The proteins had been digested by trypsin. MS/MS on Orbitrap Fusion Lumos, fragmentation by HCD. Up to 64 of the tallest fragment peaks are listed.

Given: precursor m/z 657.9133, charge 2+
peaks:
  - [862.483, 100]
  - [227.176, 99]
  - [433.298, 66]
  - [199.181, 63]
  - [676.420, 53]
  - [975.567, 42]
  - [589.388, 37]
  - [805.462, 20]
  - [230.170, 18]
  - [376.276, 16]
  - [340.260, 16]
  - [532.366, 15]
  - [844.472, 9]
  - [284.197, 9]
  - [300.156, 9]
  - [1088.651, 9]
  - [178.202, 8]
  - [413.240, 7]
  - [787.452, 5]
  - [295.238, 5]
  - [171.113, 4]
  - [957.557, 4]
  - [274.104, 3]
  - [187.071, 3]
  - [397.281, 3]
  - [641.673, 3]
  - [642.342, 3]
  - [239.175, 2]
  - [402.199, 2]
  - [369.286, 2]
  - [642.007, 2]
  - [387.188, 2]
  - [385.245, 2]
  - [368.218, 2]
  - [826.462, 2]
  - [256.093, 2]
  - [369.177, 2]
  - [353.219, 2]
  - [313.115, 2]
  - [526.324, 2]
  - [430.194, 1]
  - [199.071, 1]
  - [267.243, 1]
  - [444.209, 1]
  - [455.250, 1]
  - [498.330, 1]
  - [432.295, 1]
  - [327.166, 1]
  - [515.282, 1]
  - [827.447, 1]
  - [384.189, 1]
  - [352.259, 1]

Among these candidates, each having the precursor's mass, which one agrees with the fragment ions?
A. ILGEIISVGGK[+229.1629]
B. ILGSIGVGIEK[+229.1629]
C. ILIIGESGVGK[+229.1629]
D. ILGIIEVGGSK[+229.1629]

Selected: C, ILIIGESGVGK[+229.1629]. The number of matched b and y ions is 9 for A, 4 for B, 11 for C and 7 for D.

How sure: 99%
What each peak is: 376.276 = y1+, 433.298 = y2+, 532.366 = y3+, 589.388 = y4+, 676.420 = y5+, 805.462 = y6+, 862.483 = y7+, 975.567 = y8+, 1088.651 = y9+, 227.176 = b2+, 340.260 = b3+, 787.452 = y6-H2O+, 844.472 = y7-H2O+, 957.557 = y8-H2O+, 199.181 = a2+, 171.113 = int IG, 187.071 = int GE, 256.093 = int GES-H2O, 274.104 = int GES, 284.197 = int IIG, 300.156 = int IGE, 387.188 = int IGES, 397.281 = int LIIG, 413.240 = int IIGE, 230.170 = whole tag